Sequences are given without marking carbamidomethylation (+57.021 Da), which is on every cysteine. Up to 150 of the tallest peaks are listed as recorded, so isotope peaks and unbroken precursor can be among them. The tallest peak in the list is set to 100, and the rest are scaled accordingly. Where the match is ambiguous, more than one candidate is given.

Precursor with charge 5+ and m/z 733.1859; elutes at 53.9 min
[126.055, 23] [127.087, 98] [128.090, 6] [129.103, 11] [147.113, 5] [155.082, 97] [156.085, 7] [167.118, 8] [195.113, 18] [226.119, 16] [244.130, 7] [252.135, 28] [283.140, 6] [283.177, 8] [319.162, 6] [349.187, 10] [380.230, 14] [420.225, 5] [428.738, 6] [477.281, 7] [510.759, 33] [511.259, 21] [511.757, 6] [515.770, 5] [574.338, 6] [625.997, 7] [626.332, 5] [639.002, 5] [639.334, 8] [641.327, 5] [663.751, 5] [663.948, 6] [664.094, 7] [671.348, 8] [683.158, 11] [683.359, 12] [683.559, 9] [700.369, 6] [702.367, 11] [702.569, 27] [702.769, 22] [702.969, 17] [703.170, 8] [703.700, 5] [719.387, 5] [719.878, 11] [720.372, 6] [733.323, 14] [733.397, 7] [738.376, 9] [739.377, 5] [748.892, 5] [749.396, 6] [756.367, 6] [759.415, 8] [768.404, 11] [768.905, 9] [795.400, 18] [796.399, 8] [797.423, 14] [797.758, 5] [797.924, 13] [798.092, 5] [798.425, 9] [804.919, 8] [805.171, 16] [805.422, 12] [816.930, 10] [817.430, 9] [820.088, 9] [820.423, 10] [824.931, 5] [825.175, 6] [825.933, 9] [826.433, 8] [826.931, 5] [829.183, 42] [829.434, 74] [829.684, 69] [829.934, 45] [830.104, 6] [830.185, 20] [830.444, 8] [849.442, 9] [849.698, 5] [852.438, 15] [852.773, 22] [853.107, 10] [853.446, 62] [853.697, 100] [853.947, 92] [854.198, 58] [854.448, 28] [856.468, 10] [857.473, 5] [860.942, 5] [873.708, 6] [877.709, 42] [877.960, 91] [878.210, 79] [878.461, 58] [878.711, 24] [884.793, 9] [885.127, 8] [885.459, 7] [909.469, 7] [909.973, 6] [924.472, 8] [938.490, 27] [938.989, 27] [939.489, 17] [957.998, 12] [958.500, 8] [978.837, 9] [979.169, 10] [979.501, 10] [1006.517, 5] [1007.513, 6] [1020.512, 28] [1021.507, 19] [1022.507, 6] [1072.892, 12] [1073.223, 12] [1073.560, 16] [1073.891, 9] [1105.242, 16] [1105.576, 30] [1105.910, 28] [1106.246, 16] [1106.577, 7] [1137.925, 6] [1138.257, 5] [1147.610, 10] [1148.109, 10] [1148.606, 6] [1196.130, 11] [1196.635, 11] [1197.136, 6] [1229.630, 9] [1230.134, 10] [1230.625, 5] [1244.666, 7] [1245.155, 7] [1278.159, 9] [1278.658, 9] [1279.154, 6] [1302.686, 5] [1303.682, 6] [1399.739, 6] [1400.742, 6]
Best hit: GPPPPPGKPQGPPPQGGN[Deamidated]KPQGPPPPGKPQGPPPQGDK
Estimated confidence: 50%
Competing matches: GPPPPPGKPQGPPPQ[Deamidated]GGNKPQGPPPPGKPQGPPPQGDK (confidence 40%)
The fragments leave the site open.
Peak labels, taking the likeliest candidate:
147.113	y1
319.162	y3
641.327	y6
738.376	y7
795.400	y8
1020.512	y10
510.759	y10^2
1302.686	y13
1399.739	y14
700.369	y14^2
748.892	y15^2
797.423	y16^2
825.933	y17^2
938.490	y19^2
625.997	y19^3
1229.630	y25^2
820.088	y25^3
1278.159	y26^2
852.438	y26^3
884.793	y27^3
978.837	y30^3
1072.892	y33^3
1105.242	y34^3
702.367	y36^5
155.082	b2
252.135	b3
349.187	b4
1006.517	b21^2
671.348	b21^3
129.103	y1-H2O
244.130	y2-H2O
816.930	y17-H2O^2
127.087	a2
283.140	PQG internal
283.177	PGK internal
380.230	PPGK internal
420.225	PPPQ internal
477.281	PPPGK internal
574.338	PPPPGK internal
128.090	a2 13C
156.085	b2 13C
511.259	y10^2 13C
511.757	y10^2 13C2
626.332	y19^3 13C
702.569	y36^5 13C
702.769	y36^5 13C2
702.969	y36^5 13C3
739.377	y7 13C
749.396	y15^2 13C
796.399	y8 13C
797.924	y16^2 13C
798.425	y16^2 13C2
817.430	y17-H2O^2 13C
820.423	y25^3 13C
826.433	y17^2 13C
826.931	y17^2 13C2
852.773	y26^3 13C
853.107	y26^3 13C2
885.127	y27^3 13C
885.459	y27^3 13C2
938.989	y19^2 13C
939.489	y19^2 13C2
979.169	y30^3 13C
979.501	y30^3 13C2
1021.507	y10 13C
1022.507	y10 13C2
1073.223	y33^3 13C
1073.560	y33^3 13C2
1073.891	y33^3 13C3
1105.576	y34^3 13C
1105.910	y34^3 13C2
1106.246	y34^3 13C3
1230.134	y25^2 13C
1278.658	y26^2 13C
1279.154	y26^2 13C2
1303.682	y13 13C
1400.742	y14 13C

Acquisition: Species sampled: Homo sapiens. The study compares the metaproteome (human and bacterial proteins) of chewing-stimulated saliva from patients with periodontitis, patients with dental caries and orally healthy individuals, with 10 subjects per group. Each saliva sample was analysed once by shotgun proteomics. Ion dissociation was performed by HCD.